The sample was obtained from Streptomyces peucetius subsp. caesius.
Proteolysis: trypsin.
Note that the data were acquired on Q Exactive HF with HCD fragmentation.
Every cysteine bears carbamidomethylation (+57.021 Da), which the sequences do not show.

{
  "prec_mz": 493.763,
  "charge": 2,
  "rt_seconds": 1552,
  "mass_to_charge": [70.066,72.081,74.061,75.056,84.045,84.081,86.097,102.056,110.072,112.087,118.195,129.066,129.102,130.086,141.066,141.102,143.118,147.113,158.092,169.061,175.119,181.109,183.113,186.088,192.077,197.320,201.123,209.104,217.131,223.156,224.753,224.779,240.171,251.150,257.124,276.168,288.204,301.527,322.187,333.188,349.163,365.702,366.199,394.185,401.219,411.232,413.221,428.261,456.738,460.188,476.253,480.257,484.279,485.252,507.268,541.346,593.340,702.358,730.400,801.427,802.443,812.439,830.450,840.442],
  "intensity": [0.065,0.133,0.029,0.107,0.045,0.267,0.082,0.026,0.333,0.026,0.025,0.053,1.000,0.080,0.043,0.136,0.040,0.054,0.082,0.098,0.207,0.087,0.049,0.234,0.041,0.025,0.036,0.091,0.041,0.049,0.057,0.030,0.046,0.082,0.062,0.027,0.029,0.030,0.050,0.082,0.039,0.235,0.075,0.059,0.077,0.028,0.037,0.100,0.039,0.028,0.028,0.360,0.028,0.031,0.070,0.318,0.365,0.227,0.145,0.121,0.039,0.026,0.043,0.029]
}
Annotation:
y1 +R: 175.119
y2 +T: 276.168
y3 +G: 333.188
y4 +F: 480.257
y5 +L: 593.340
y6 +H: 730.400
y6(2+): 365.702
y7(2+) +A: 401.219
b2 +GQ: 186.088
b3 +A: 257.124
b4 +H: 394.185
b5 +L: 507.268
y8-NH3(2+): 456.738
b2-NH3: 169.061
a2: 158.092
parent-NH3(2+): 485.252
int AH-CO: 181.109
int AH: 209.104
int HL-CO: 223.156
int HL: 251.150
int AHL: 322.187
imm. T: 74.061
imm. Q-NH3: 84.045
imm. L/I: 86.097
imm. H: 110.072
imm. R-NH3: 112.087
Sequences that fit:
  GQAHLFGTR (secure, 99%)
Modifications: none; Calculated monoisotopic mass: 985.5094 Da; Explained intensity: 46%; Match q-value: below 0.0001; Order not fixed by the main ion series: G1-Q2